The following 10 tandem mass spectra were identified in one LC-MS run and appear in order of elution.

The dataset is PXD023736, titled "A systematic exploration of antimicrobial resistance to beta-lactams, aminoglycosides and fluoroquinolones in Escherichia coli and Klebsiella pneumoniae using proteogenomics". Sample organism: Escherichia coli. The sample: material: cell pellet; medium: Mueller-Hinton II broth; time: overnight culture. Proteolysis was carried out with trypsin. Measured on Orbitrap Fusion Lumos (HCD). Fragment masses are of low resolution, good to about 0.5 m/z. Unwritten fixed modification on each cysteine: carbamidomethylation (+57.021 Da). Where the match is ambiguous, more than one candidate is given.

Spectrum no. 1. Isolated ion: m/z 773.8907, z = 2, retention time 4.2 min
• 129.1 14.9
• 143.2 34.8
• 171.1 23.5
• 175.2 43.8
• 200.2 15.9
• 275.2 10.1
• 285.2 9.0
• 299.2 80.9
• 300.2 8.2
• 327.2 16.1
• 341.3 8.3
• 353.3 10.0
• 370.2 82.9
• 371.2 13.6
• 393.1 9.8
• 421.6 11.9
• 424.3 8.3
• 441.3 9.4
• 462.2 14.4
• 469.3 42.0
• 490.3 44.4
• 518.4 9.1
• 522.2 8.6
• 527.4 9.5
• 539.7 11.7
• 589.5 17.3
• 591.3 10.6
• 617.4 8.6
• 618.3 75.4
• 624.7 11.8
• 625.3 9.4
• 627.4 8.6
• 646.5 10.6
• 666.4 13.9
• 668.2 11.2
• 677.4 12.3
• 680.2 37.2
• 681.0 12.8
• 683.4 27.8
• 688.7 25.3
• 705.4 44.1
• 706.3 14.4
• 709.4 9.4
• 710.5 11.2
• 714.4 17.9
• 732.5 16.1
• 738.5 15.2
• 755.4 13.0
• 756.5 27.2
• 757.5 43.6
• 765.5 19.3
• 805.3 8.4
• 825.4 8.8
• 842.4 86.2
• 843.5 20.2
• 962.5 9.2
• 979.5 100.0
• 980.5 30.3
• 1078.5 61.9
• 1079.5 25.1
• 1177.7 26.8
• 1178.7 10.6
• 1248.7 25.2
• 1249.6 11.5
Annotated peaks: y1 = 175.2; y4 = 462.2; y5 = 591.3; y6 = 705.4; y7 = 842.4; y8 = 979.5; y8^2+ = 490.3; y9 = 1078.5; y9^2+ = 539.7; y10 = 1177.7; y10^2+ = 589.5; y11 = 1248.7; y13^2+ = 738.5; b2 = 171.1; b3 = 299.2; b4 = 370.2; b5 = 469.3; b8-17 = 825.4; a2 = 143.2; a5 = 441.3; b4-17 or b7^2+ = 353.3; b4 isotope = 371.2; y6 isotope = 706.3; y7 isotope = 843.5; y8 isotope = 980.5; y9 isotope = 1079.5; y10 isotope = 1178.7; y11 isotope = 1249.6
Ranking:
#1 AVQAVVHHNETADR [99%]
Chemical formula: C64H103N23O22
Error: +1.3 ppm
From protein: 3-hydroxy-5-phosphonooxypentane-2,4-dione thiolase (lsrF, Q8XAZ1)
Organism: Escherichia coli

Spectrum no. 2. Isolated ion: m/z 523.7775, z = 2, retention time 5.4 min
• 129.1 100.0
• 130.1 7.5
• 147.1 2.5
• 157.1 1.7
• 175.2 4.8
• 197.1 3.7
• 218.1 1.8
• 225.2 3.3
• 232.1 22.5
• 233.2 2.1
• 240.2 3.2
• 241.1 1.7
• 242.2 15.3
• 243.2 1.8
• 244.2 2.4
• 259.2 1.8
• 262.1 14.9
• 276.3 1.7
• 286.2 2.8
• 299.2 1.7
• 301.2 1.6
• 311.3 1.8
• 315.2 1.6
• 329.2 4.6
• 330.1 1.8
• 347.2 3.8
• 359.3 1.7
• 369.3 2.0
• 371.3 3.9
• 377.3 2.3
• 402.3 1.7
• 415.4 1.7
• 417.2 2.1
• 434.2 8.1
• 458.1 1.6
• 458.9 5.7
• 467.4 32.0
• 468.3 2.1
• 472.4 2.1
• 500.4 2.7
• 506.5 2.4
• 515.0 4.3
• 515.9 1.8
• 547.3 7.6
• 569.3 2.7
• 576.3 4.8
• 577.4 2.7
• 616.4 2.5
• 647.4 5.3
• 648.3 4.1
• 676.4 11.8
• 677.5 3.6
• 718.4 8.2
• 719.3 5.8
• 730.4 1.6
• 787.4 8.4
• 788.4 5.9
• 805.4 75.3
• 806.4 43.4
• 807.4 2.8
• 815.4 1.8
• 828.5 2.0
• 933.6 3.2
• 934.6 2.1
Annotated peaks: y1 = 147.1; y3 = 347.2; y7 = 718.4; y8 = 805.4; b2 = 242.2; b3 = 329.2; y1-18 = 129.1; b2-17 = 225.2; b5-17 = 569.3; b8 or y8-18 = 787.4; y8 isotope = 806.4
Ranking:
#1 QLSQEGGSLK [98%]
Chemical formula: C43H75N13O17
Error: +0.1 ppm
From protein: 2-methylcitrate synthase (prpC, P31660)
Organism: Escherichia coli

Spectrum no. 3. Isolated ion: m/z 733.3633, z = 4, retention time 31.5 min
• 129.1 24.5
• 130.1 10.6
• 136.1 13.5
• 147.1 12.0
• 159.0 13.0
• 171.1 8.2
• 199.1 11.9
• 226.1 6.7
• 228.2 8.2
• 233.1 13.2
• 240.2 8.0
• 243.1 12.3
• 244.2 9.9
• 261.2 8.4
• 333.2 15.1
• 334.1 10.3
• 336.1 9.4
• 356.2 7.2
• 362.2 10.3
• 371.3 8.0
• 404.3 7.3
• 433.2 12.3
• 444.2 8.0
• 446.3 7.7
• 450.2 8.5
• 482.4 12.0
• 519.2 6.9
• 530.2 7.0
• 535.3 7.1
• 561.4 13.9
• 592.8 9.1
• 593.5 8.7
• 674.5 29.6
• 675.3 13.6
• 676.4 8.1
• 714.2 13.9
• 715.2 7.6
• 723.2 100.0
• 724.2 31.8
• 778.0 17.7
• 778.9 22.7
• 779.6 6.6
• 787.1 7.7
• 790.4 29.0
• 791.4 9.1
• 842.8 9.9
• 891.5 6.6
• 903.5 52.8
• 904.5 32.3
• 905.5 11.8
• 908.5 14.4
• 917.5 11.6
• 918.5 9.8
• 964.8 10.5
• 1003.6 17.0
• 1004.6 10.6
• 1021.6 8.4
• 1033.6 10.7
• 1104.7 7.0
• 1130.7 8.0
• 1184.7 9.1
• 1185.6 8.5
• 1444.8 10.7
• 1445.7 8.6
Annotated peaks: y1 = 147.1; y3 = 333.2; y10 = 1184.7; y10^2+ = 592.8; y11^2+ = 674.5; y12 = 1444.8; y12^2+ = 723.2; y13^2+ = 787.1; y16^2+ = 964.8; b3 = 243.1; b6 = 530.2; b11 = 1003.6; y1-18 = 129.1; y4-18 = 444.2; y13-18^2+ = 778.0; b3-17 = 226.1; immonium Y = 136.1; b11 isotope = 1004.6; y10 isotope = 1185.6; y12 isotope = 1445.7
Ranking:
#1 GKGTVSTESGVLNQQPYGFNTRFEGEK [90%]
Chemical formula: C127H196N36O44
Error: +1.2 ppm
From protein: Peroxiredoxin OsmC (osmC, P0C0L2)
Organism: Escherichia coli

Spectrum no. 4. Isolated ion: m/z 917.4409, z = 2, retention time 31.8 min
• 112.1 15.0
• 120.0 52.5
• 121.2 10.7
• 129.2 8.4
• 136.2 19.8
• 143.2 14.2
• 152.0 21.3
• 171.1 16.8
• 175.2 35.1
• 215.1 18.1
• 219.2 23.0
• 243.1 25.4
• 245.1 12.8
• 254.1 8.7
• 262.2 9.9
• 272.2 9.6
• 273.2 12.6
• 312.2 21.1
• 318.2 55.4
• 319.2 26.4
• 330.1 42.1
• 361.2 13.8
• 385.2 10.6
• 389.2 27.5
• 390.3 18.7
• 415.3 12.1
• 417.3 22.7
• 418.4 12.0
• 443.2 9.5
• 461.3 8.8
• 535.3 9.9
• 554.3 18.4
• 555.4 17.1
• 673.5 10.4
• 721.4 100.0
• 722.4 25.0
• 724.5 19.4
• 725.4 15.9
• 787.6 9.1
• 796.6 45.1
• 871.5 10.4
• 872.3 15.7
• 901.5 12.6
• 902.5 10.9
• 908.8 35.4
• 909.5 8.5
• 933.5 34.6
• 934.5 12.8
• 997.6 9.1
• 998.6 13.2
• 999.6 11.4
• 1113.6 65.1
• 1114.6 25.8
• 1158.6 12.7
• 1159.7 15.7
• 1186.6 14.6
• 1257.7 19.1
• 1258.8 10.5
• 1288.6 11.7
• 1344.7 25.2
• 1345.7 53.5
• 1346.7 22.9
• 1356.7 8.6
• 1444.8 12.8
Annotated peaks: y1 = 175.2; y2 = 262.2; y4 = 535.3; y5 = 721.4; y7 = 933.5; y13^2+ = 796.6; b2 = 243.1; b3 = 330.1; b4 = 461.3; b8 = 901.5; b9 = 998.6; b10 = 1113.6; y2-17 = 245.1; b3-18 = 312.2; b4-18 = 443.2; a2 = 215.1; parent-18^2+ = 908.8; y5 isotope = 722.4; y7 isotope = 934.5; b10 isotope = 1114.6
Ranking:
#1 IESMVANRPDWCISR [99%]
Chemical formula: C77H124N24O24S2
Error: +0.6 ppm
From protein: Isoleucine--tRNA ligase (ileS, Q8XA49)
Organism: Escherichia coli

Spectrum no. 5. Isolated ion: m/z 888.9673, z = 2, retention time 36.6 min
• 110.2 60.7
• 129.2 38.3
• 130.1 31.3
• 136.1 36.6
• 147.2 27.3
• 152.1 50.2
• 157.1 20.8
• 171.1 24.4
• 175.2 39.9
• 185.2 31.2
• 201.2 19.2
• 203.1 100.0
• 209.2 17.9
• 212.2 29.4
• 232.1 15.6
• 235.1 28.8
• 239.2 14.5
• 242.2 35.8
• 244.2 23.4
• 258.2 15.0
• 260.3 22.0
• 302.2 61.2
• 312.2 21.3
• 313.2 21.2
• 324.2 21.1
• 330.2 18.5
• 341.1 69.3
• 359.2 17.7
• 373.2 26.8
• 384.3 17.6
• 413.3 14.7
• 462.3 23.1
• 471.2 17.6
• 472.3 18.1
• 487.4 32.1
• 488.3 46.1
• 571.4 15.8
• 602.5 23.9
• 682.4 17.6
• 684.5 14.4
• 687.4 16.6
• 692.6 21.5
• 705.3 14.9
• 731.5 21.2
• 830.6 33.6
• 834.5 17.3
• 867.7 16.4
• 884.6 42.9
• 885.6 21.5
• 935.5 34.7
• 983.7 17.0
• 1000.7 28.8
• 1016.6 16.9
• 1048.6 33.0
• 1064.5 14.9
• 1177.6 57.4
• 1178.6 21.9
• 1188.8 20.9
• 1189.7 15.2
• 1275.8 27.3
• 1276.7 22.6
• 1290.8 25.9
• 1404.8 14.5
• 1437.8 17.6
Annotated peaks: y1 = 147.2; y2 = 260.3; y3 = 359.2; y4 = 487.4; y5 = 602.5; y6 = 731.5; y7 = 830.6; y8^2+ = 472.3; y9 = 1000.7; y11 = 1188.8; y12 = 1275.8; y13 = 1404.8; b2 = 203.1; b3 = 302.2; b4 = 373.2; b9 = 834.5; b13 = 1290.8; y1-18 = 129.2; y2-18 = 242.2; y9-17 = 983.7; b2-18 = 185.2; b6-18 = 571.4; a2 = 175.2; y11 isotope = 1189.7; y12 isotope = 1276.7
Ranking:
#1 MAVAESGMGIVEDKVIK [99%]
Chemical formula: C76H133N19O25S2
Error: +2.2 ppm
From protein: Bifunctional aldehyde-alcohol dehydrogenase AdhE (adhE, P0A9Q8)
Organism: Escherichia coli

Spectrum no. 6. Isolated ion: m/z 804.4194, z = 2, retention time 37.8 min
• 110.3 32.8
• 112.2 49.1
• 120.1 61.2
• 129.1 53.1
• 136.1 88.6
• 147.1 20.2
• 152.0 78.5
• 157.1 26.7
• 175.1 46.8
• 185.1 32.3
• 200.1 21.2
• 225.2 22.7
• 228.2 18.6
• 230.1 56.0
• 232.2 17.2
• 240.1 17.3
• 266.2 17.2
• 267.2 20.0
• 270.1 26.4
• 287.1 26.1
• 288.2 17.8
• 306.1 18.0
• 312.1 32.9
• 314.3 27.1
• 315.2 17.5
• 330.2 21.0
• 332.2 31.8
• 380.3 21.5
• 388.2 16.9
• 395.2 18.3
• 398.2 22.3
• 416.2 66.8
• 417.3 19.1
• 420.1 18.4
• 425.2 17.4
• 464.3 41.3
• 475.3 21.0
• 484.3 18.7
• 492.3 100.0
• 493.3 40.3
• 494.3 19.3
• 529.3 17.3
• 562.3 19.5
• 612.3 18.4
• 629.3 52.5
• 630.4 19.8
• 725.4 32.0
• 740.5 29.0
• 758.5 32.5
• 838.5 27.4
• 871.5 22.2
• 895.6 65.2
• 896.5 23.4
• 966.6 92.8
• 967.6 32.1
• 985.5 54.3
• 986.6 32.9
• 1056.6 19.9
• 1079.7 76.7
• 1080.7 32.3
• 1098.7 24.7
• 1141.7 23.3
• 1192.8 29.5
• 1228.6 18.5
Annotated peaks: y1 = 175.1; y2 = 288.2; y3 = 425.2; y4 = 562.3; y5 = 725.4; y6 = 838.5; y7 = 895.6; y8 = 966.6; y9 = 1079.7; y10 = 1192.8; b2 = 230.1; b3 = 287.1; b4 = 416.2; b5 = 529.3; y1-18 = 157.1; b3-17 = 270.1; b4-18 = 398.2; a4 = 388.2; immonium H = 110.3; immonium Y = 136.1; b4 isotope = 417.3; y7 isotope = 896.5; y8 isotope = 967.6; y9 isotope = 1080.7
Ranking:
#1 NDGEILAGIYHHLR [99%]
Chemical formula: C71H110N22O21
Error: +1.7 ppm
From protein: Formate dehydrogenase, nitrate-inducible, major subunit (fdnG, P24183)
Organism: Escherichia coli

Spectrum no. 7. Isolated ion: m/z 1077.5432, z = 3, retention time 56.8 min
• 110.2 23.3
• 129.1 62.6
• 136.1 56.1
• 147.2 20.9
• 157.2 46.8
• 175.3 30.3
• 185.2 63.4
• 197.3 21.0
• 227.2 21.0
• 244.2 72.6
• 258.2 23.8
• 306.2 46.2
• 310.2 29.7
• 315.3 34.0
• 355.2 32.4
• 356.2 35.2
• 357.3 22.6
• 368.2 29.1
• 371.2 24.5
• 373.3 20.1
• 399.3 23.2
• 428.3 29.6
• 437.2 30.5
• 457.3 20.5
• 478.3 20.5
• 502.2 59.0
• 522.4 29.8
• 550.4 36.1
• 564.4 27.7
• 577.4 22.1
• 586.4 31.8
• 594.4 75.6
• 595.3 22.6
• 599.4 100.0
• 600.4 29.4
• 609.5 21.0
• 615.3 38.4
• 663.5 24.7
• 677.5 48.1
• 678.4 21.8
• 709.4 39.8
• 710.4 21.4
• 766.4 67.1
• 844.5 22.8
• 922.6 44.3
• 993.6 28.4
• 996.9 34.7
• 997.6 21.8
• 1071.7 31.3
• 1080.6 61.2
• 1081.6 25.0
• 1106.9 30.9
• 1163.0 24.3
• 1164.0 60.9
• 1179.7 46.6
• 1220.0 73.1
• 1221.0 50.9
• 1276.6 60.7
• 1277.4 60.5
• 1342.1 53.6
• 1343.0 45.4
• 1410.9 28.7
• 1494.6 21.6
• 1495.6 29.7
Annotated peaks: y1 = 147.2; y2 = 244.2; y3 = 373.3; y4 = 502.2; y5 = 599.4; b5 = 564.4; b6 = 677.5; b12^2+ = 609.5; b28^2+ = 1494.6; y1-18 = 129.1; y2-17 = 227.2; a2 = 185.2; parent-18^3+ = 1071.7; immonium H = 110.2; y5 isotope = 600.4; b6 isotope = 678.4
Ranking:
#1 IVVHDLPESAVGVSSDVVMLNDNLQPEEPK [90%]
Chemical formula: C140H228N36O49S
Error: -3.1 ppm
From protein: Translocation and assembly module subunit TamB (tamB, P39321)
Organism: Escherichia coli

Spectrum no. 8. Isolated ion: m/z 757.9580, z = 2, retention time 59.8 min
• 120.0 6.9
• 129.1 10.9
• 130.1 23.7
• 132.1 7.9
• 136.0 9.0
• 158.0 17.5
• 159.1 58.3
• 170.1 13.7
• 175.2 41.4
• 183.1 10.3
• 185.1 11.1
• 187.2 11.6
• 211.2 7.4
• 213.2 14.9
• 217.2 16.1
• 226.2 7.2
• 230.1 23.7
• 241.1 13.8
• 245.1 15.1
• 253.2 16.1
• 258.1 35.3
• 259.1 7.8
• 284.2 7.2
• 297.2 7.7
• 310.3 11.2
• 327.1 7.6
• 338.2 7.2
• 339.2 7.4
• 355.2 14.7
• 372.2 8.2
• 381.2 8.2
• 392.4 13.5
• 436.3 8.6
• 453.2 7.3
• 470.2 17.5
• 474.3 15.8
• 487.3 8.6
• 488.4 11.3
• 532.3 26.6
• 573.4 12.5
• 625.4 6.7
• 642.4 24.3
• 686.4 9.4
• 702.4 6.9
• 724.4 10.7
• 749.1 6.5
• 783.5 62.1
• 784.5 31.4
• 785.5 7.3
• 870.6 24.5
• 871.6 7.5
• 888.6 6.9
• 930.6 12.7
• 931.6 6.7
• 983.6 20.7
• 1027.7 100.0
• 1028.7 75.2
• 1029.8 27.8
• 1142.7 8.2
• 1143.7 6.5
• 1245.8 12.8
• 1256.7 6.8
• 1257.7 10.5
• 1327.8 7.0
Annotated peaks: y1 = 175.2; y8 = 870.6; y9 = 983.6; y11 = 1245.8; b4 = 532.3; y2-17 = 245.1; b2-17 = 253.2; b6-18 = 724.4; parent-18^2+ = 749.1; immonium F = 120.0; y8 isotope = 871.6
Ranking:
#1 LRFDLPVLLSVSR [90%]
Chemical formula: C70H119N19O18
Error: +2.2 ppm
From protein: Dihydropteroate synthase (sul2, F2WK63)
Organism: Escherichia coli

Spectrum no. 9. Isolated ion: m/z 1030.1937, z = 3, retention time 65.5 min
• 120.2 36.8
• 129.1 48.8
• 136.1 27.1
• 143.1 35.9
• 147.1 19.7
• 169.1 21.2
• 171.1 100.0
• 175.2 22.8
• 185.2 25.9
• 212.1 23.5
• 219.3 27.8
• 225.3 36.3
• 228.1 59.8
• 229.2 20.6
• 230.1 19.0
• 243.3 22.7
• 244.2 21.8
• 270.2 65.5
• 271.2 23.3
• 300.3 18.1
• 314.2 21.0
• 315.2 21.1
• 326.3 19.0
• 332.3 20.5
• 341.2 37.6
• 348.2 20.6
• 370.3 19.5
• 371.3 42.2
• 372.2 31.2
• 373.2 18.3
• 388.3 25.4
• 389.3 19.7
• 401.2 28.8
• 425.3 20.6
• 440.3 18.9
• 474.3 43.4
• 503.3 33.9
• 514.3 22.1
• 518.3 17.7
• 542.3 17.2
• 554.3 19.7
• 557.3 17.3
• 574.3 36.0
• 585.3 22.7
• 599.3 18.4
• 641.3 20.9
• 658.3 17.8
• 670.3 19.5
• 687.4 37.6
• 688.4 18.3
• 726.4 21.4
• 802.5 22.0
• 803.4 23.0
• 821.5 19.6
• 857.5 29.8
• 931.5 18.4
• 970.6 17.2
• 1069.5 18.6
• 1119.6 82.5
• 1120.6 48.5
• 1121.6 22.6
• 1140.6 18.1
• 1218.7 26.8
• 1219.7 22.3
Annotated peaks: y1 = 147.1; y3 = 388.3; y4 = 503.3; y5 = 574.3; y6 = 687.4; y7 = 802.5; y8 = 931.5; y10 = 1119.6; y11 = 1218.7; b2 = 171.1; b3 = 270.2; b5 = 518.3; y1-18 = 129.1; y3-18 = 370.3; y3-17 = 371.3; y5-17 = 557.3; y16-18^2+ = 821.5; a2 = 143.1; immonium F = 120.2; y6 isotope = 688.4; y10 isotope = 1120.6; y11 isotope = 1219.7
Ranking:
#1 VAVFTQGANAEAAKAAGAELVGMEDLADQIK [90%]
Chemical formula: C133H218N36O46S
Error: +1.5 ppm
From protein: Large ribosomal subunit protein uL1 (rplA, P0A7L2)
Organism: Escherichia coli

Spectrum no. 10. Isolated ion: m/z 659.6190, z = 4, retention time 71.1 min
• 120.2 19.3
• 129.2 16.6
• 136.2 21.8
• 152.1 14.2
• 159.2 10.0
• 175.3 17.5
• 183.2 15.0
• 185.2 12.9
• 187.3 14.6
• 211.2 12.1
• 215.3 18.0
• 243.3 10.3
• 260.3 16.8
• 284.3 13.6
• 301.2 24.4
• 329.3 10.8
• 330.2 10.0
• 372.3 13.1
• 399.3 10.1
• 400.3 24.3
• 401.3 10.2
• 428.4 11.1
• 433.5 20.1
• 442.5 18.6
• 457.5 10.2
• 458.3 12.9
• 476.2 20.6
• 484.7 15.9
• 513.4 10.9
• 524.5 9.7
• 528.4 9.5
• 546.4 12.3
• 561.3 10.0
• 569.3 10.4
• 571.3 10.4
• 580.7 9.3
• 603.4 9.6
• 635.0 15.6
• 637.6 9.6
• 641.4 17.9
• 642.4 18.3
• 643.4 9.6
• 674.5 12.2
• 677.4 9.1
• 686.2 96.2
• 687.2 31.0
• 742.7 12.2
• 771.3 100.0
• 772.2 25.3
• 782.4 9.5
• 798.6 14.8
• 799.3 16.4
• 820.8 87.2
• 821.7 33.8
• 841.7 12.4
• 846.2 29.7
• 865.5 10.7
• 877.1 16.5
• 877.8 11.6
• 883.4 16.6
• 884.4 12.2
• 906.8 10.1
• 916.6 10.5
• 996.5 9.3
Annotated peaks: y1 = 175.3; y8^2+ = 524.5; y11^2+ = 686.2; y12^2+ = 742.7; y13^2+ = 771.3; y14^2+ = 820.8; y15^2+ = 877.1; b2 = 243.3; b5 = 571.3; b7 = 782.4; b8 = 883.4; b8^2+ = 442.5; b9 = 996.5; b8-18 = 865.5
Ranking:
#1 LEGRDPNTLVGLPLIALCQMLRR [99%]
Chemical formula: C114H199N35O32S2
Error: +0.3 ppm
From protein: 7-methyl-GTP pyrophosphatase (yceF, P58626)
Organism: Escherichia coli